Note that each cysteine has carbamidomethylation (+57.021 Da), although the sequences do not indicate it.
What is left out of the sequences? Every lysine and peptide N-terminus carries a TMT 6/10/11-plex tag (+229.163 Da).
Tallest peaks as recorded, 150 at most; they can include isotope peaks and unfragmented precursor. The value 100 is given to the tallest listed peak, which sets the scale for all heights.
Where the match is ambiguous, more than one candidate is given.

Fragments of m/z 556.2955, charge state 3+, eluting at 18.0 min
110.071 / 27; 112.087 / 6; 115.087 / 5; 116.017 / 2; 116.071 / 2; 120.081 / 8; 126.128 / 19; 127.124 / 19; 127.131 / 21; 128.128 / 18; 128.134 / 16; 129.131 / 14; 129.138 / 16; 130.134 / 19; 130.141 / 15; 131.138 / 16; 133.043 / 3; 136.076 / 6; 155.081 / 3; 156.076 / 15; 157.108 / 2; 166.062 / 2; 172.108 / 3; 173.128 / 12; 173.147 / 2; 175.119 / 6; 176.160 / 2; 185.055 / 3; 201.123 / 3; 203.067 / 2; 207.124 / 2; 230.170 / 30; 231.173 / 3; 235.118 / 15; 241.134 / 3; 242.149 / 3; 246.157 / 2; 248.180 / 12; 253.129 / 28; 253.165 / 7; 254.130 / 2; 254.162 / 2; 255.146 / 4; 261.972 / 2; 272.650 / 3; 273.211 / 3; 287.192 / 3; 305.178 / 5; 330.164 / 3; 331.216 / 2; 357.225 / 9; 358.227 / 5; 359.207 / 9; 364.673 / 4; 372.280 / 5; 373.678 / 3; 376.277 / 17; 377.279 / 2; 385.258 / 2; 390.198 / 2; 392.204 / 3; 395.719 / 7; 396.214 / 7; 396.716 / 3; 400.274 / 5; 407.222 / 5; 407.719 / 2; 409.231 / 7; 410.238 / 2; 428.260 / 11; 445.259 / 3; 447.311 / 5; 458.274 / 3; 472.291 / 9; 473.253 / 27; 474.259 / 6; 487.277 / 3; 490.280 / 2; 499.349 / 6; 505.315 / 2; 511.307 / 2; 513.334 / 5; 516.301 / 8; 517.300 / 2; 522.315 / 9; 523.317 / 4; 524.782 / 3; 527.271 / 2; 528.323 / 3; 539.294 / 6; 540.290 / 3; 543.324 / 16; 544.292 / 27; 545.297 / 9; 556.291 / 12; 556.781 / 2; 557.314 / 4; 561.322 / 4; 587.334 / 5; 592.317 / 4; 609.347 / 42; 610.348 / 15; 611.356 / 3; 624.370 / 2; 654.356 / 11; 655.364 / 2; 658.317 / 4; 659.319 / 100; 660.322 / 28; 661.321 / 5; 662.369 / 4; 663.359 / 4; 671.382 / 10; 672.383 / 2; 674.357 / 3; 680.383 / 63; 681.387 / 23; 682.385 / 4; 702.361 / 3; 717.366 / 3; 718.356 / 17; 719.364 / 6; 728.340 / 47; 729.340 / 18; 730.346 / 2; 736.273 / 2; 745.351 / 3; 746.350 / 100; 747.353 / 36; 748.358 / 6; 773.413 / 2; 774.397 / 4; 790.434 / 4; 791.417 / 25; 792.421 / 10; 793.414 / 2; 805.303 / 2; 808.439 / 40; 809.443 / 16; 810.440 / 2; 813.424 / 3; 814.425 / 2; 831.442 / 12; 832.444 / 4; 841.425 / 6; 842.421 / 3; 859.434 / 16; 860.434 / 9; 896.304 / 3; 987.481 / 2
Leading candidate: ENADSLQASLRPH [near certain]
Share of listed intensity explained: 79%
Organism: Homo sapiens
Precursor neutral mass: 1665.865 Da
Ion assignments: H immonium at 110.071, R-NH3 immonium at 112.087, reporter ion at 126.128, reporter ion at 127.124, reporter ion at 127.131, reporter ion at 128.128, reporter ion at 128.134, reporter ion at 129.131, reporter ion at 129.138, reporter ion at 130.134, reporter ion at 130.141, reporter ion at 131.138, y1 at 156.076, SL-CO internal at 173.128, DS-H2O internal at 185.055, SL internal at 201.123, DS internal at 203.067, whole tag at 230.170, whole tag 13C at 231.173, y2-H2O at 235.118, LQ internal at 242.149, y2 at 253.129, RP internal at 254.162, y5++ at 305.178, a1 at 331.216, SLR internal at 357.225, y3-NH3 at 392.204, y7-H2O++ at 395.719, y7-NH3++ at 396.214, y7-NH3++ 13C at 396.716, y3 at 409.231, y3 13C at 410.238, ASLR internal at 428.260, a2 at 445.259, b2 at 473.253, b2 13C at 474.259, a3 at 516.301, a3 13C at 517.300, y4 at 522.315, y4 13C at 523.317, b3-NH3 at 527.271, b3 at 544.292, b3 13C at 545.297, p+++ at 556.291, y5-NH3 at 592.317, y5 at 609.347, y5 13C at 610.348, y5 13C2 at 611.356, b4 at 659.319, b4 13C at 660.322, b4 13C2 at 661.321, y6-H2O at 662.369, y6-NH3 at 663.359, y6 at 680.383, y6 13C at 681.387, y6 13C2 at 682.385, a5 at 718.356, a5 13C at 719.364, b5-H2O at 728.340, b5-H2O 13C at 729.340, b5-H2O 13C2 at 730.346, b5 at 746.350, b5 13C at 747.353, b5 13C2 at 748.358, y7-H2O at 790.434, y7-NH3 at 791.417, y7-NH3 13C at 792.421, y7 at 808.439, y7 13C at 809.443, y7 13C2 at 810.440, a6 at 831.442, a6 13C at 832.444, b6-H2O at 841.425, b6-H2O 13C at 842.421, b6 at 859.434, b6 13C at 860.434

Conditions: Sample origin: Homo sapiens. Recorded for this sample: material: vitreous humor. The peptides come from proteins digested with trypsin. Acquisition: HCD on Orbitrap Exploris 480.